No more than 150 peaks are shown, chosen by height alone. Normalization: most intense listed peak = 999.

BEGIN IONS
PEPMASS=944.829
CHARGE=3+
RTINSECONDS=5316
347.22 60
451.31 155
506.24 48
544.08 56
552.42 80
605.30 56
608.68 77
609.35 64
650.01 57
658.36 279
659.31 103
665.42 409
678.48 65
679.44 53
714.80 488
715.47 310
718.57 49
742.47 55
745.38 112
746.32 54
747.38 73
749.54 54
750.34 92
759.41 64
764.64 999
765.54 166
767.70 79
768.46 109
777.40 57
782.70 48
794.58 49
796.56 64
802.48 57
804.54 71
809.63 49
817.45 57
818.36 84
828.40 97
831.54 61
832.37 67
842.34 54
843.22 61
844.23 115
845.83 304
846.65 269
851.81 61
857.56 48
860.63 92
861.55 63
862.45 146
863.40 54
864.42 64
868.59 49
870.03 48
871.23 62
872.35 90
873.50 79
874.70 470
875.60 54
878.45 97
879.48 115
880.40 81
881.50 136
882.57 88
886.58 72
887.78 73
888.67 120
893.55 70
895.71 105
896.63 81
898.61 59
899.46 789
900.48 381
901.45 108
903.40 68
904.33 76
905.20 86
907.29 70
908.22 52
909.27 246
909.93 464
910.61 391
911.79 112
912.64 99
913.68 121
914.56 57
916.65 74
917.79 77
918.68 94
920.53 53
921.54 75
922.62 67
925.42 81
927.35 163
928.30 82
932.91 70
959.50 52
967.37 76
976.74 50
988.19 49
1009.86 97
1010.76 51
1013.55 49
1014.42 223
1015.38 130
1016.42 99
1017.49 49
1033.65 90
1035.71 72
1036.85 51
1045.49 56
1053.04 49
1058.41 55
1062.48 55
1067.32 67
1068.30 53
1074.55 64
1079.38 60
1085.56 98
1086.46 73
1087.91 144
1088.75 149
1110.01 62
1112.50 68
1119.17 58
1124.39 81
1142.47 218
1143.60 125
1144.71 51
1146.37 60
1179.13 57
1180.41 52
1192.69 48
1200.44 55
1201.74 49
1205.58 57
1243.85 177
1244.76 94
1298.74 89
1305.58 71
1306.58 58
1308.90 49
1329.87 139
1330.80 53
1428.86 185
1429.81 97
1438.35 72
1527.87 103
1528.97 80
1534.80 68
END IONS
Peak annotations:
- 764.64: b12^2
- 899.46: y9
- 874.70: b14^2
- 909.93: b15^2
- 665.42: b10^2
- 900.48: y9 13C
- 845.83: b13^2
- 658.36: y6
- 1014.42: y10
- 1142.47: y12
- 1428.86: b11
- 1243.85: b22^2
- 1329.87: b10 or b24^2
- 1015.38: y10 13C
- 1143.60: y12 13C
- 745.38: y7
- 659.31: y6 13C
- 1527.87: b12
- 1085.56: y11
- 1429.81: b11 13C
- 1528.97: b12 13C
- 1086.46: y11 13C
- 1305.58: y13
- 347.22: y3
- 1306.58: y13 13C
- 802.48: y8
- 746.32: y7 13C
Top candidate: (tmtpro)-AGQTLQAELLVVYGADPGSPDVN(deam)GR, 80%; other, 20%
Observed mass: 2831.465 Da

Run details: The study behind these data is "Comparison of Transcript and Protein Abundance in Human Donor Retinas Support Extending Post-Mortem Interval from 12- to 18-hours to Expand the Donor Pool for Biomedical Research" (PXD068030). Organism: Homo sapiens. The sample: material: retina (macular punch inferior to fovea); mixed in multiplex: post-mortem interval 12 h and 18 h, 7 donors; fraction: high pH fraction 22% acetonitrile. The proteins were cleaved with trypsin. Instrument = Orbitrap Eclipse; fragmentation = CID. Fragments were measured at unit resolution, so match them within 0.5 m/z.